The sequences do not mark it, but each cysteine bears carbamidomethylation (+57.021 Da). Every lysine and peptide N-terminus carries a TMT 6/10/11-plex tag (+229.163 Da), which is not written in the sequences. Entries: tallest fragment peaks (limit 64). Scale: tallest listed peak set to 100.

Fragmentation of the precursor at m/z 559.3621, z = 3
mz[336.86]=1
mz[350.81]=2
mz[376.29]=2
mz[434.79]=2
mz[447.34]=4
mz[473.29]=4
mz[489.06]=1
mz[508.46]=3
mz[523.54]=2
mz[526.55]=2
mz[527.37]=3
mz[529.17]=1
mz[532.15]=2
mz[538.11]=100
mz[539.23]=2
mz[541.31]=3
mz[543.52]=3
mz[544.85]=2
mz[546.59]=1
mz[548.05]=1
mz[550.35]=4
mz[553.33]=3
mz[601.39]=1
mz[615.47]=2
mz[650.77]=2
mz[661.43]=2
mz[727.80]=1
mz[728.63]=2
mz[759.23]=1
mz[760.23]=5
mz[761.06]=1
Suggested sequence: KIPAM[Oxidation]TIAK
Chance of being right: 0.80
Measured neutral mass: 1675.064 Da
Annotated peaks:
  350.81 b2++
  376.29 y1
  447.34 y2
  508.46 b5++
  615.47 b7++

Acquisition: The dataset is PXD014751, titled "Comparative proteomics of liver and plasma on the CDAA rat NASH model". This sample is of Rattus norvegicus origin. The sample: strain: Han Wistar (RjHan:WI); time: 12 weeks on diet; diet: CDAA and CSAA animals mixed in one TMT plex. Digestion: trypsin. Setup: Orbitrap Fusion Lumos, CID. Fragment m/z values are accurate only to about 0.5.